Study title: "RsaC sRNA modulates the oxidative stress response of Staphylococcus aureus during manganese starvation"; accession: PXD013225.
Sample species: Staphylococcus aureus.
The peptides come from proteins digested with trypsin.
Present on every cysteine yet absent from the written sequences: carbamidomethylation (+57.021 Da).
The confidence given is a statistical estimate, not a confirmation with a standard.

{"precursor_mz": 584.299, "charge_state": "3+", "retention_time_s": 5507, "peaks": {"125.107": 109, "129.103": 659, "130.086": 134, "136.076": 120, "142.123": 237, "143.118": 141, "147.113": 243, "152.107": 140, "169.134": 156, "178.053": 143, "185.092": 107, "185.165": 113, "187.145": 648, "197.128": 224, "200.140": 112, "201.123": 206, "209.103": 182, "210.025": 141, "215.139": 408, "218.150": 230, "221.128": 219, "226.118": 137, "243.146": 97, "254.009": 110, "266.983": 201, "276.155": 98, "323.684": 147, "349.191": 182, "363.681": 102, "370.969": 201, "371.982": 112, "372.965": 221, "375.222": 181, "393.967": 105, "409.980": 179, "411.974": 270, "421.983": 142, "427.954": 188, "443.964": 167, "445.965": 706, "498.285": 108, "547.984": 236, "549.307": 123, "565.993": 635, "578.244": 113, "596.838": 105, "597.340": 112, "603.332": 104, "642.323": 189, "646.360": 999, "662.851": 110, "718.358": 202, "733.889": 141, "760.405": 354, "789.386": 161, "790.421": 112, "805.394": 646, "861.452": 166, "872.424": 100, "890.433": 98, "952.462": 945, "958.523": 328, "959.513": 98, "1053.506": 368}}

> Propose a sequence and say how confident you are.
NKQVDGFTTNPSLMAK
How sure: firm

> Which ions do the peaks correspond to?
mz,ion
129.103,y1-H2O
130.086,y1-NH3
147.113,y1
200.140,y2-H2O
201.123,y2-NH3
218.150,y2
226.118,b2-NH3
243.146,b2
323.684,y6++
349.191,y3
549.307,y5
642.323,b6
646.360,y6
760.405,y7
789.386,b7
861.452,y8
872.424,b8-H2O
890.433,b8

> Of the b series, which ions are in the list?
b2, b6, b7 and b8.

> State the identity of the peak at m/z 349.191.
You are looking at y3 at m/z 349.191, which corresponds to the last 3 residues (MAK), charge 1+.

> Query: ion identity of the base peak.
The ion observed at m/z 646.360 is y6. It represents the last 6 residues (PSLMAK), charge 1+.